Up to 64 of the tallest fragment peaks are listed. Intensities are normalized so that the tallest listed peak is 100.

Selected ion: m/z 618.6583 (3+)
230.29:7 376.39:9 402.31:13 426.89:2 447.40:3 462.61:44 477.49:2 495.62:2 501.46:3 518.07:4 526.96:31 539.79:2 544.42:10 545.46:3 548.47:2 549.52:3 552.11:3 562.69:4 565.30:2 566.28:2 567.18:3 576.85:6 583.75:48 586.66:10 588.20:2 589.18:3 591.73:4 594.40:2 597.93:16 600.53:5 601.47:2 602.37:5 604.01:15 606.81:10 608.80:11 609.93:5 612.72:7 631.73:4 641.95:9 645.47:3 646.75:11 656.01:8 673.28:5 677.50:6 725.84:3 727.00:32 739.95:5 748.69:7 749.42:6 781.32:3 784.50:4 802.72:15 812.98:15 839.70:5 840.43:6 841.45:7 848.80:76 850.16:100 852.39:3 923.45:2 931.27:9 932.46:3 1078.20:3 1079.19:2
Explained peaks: -
Best hit: unassigned

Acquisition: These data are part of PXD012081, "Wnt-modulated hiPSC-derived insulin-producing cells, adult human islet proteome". Sample source (organism): Homo sapiens. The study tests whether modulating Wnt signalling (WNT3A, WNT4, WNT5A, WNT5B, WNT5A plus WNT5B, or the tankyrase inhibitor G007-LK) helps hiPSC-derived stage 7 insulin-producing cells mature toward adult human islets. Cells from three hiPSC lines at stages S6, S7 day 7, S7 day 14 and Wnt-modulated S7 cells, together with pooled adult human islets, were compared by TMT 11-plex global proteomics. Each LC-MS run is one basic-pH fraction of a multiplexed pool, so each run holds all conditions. Protease: trypsin. Run on Orbitrap Fusion, fragmented with CID. Fragment masses are of low resolution, good to about 0.5 m/z.